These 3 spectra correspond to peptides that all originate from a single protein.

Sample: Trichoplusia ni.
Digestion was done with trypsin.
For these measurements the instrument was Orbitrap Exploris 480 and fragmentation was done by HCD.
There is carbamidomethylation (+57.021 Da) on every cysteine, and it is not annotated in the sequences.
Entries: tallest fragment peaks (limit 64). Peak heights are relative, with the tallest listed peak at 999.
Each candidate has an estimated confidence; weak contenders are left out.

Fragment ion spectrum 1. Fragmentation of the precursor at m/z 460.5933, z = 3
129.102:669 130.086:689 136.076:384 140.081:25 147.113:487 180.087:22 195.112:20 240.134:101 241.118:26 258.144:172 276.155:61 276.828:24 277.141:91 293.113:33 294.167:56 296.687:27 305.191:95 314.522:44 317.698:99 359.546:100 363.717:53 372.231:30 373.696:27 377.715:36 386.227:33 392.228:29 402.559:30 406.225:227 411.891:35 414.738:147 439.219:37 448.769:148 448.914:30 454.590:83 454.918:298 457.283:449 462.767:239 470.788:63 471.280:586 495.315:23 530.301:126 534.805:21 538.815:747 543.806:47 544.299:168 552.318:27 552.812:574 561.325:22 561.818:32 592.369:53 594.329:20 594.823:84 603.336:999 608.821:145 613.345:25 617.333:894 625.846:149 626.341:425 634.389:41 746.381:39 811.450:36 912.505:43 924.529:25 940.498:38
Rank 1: HRLARHGLYEK
Assignment confidence: high, 99%
Peak labels:
129.102 669 y(1)-H2O
130.086 689 y(1)-NH3
136.076 384 imm(Y)
140.081 25 ?
147.113 487 y(1)
180.087 22 ?
195.112 20 ?
240.134 101 ?
241.118 26 ?
258.144 172 y(2)-H2O
276.155 61 y(2)
276.828 24 ?
277.141 91 b(2)-NH3
293.113 33 int(YE)
294.167 56 b(2)
296.687 27 ?
305.191 95 ?
314.522 44 ?
317.698 99 b(5)²⁺
359.546 100 ?
363.717 53 ?
372.231 30 ?
373.696 27 y(6)²⁺
377.715 36 b(6)-NH3²⁺
386.227 33 b(6)²⁺
392.228 29 ?
402.559 30 ?
406.225 227 b(7)-NH3²⁺
411.891 35 ?
414.738 147 b(7)²⁺
439.219 37 y(3)
448.769 148 ?
448.914 30 ?
454.590 83 precursor-H2O³⁺
454.918 298 precursor-NH3³⁺
457.283 449 ?
462.767 239 b(8)-NH3²⁺
470.788 63 ?
471.280 586 b(8)²⁺
495.315 23 ?
530.301 126 ?
534.805 21 y(9)-H2O²⁺
538.815 747 ?
543.806 47 y(9)²⁺
544.299 168 b(9)-NH3²⁺
552.318 27 ?
552.812 574 b(9)²⁺
561.325 22 ?
561.818 32 ?
592.369 53 ?
594.329 20 ?
594.823 84 ?
603.336 999 ?
608.821 145 b(10)-NH3²⁺
613.345 25 y(10)-NH3²⁺
617.333 894 b(10)²⁺
625.846 149 ?
626.341 425 ?
634.389 41 b(5)
746.381 39 y(6)
811.450 36 b(7)-NH3
912.505 43 ?
924.529 25 b(8)-NH3
940.498 38 ?

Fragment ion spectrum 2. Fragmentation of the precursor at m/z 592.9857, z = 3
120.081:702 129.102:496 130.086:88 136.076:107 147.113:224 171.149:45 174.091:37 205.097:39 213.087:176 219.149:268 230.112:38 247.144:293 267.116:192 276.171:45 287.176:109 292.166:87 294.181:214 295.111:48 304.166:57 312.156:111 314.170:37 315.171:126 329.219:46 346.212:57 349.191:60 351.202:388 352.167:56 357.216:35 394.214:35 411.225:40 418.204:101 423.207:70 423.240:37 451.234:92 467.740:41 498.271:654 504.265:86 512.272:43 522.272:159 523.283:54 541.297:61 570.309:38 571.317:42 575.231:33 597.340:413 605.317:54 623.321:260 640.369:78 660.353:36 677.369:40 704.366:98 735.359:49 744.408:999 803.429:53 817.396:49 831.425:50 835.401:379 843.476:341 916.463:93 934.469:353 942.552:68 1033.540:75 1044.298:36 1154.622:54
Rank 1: MYKVTPDVVFVFGFK
Assignment confidence: high, 99%
Peak labels:
120.081 702 imm(F)
129.102 496 y(1)-H2O
130.086 88 y(1)-NH3
136.076 107 imm(Y)
147.113 224 y(1)
171.149 45 ?
174.091 37 ?
205.097 39 int(FG)
213.087 176 int(PD)
219.149 268 int(VF-CO)
230.112 38 ?
247.144 293 int(VF)
267.116 192 a(2)
276.171 45 y(2)-H2O
287.176 109 ?
292.166 87 int(YK)
294.181 214 y(2)
295.111 48 b(2)
304.166 57 int(VFG)
312.156 111 int(PDV)
314.170 37 int(DVV)
315.171 126 ?
329.219 46 int(KVT)
346.212 57 int(VVF)
349.191 60 ?
351.202 388 y(3)
352.167 56 int(FGF)
357.216 35 ?
394.214 35 int(FVF)
411.225 40 int(PDVV)
418.204 101 b(7)²⁺
423.207 70 b(3)
423.240 37 ?
451.234 92 int(FVFG)
467.740 41 b(8)²⁺
498.271 654 y(4)
504.265 86 b(4)-H2O
512.272 43 ?
522.272 159 b(4)
523.283 54 ?
541.297 61 ?
570.309 38 ?
571.317 42 ?
575.231 33 ?
597.340 413 y(5)
605.317 54 b(5)-H2O
623.321 260 b(5)
640.369 78 ?
660.353 36 ?
677.369 40 ?
704.366 98 ?
735.359 49 ?
744.408 999 y(6)
803.429 53 ?
817.396 49 b(7)-H2O
831.425 50 ?
835.401 379 b(7)
843.476 341 y(7)
916.463 93 b(8)-H2O
934.469 353 b(8)
942.552 68 y(8)
1033.540 75 b(9)
1044.298 36 ?
1154.622 54 y(10)

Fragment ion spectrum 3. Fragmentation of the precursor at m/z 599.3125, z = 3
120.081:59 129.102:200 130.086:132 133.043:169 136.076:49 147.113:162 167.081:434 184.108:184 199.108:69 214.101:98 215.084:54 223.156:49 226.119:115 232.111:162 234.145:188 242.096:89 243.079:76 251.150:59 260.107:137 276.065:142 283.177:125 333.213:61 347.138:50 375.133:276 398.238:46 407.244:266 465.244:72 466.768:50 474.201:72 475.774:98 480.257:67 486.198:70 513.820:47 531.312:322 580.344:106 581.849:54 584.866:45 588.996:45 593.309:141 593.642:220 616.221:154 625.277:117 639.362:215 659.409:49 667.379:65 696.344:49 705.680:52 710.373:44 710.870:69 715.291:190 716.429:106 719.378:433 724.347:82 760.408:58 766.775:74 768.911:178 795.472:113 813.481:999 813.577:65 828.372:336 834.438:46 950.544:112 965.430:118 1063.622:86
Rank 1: QMVCDVLHPGKPTVSK
Assignment confidence: high, 99%
Peak labels:
120.081 59 ?
129.102 200 y(1)-H2O
130.086 132 y(1)-NH3
133.043 169 imm(C(cam))
136.076 49 ?
147.113 162 y(1)
167.081 434 ?
184.108 184 ?
199.108 69 int(PT)
214.101 98 ?
215.084 54 ?
223.156 49 int(LH-CO)
226.119 115 ?
232.111 162 a(2)
234.145 188 y(2)
242.096 89 b(2)-H2O
243.079 76 b(2)-NH3
251.150 59 int(LH)
260.107 137 b(2)
276.065 142 int(CD)
283.177 125 int(PGK)
333.213 61 y(3)
347.138 50 ?
375.133 276 int(VCD)
398.238 46 y(8)-H2O²⁺
407.244 266 y(8)²⁺
465.244 72 int(DVLH)
466.768 50 y(9)-H2O²⁺
474.201 72 int(VCDV)
475.774 98 y(9)²⁺
480.257 67 ?
486.198 70 ?
513.820 47 ?
531.312 322 y(5)
580.344 106 int(PGKPTV)
581.849 54 y(11)²⁺
584.866 45 ?
588.996 45 ?
593.309 141 precursor-H2O³⁺
593.642 220 precursor-H2O³⁺ M+1
616.221 154 b(5)-H2O
625.277 117 ?
639.362 215 y(12)²⁺
659.409 49 y(6)
667.379 65 ?
696.344 49 ?
705.680 52 ?
710.373 44 y(13)-H2O²⁺
710.870 69 y(13)-NH3²⁺
715.291 190 b(6)-H2O
716.429 106 y(7)
719.378 433 y(13)²⁺
724.347 82 ?
760.408 58 ?
766.775 74 ?
768.911 178 y(14)²⁺
795.472 113 y(8)-H2O
813.481 999 y(8)
813.577 65 ?
828.372 336 b(7)-H2O
834.438 46 y(15)²⁺
950.544 112 y(9)
965.430 118 b(8)-H2O
1063.622 86 y(10)

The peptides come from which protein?
40S ribosomal protein S24 (LOC113494829, A0A7E5VLP1).

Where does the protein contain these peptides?
QMVCDVLHPGKPTVSK (23-38), MYKVTPDVVFVFGFK (48-62), HRLARHGLYEK (90-100).

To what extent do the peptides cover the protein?
They cover 42 of 132 residues (32%).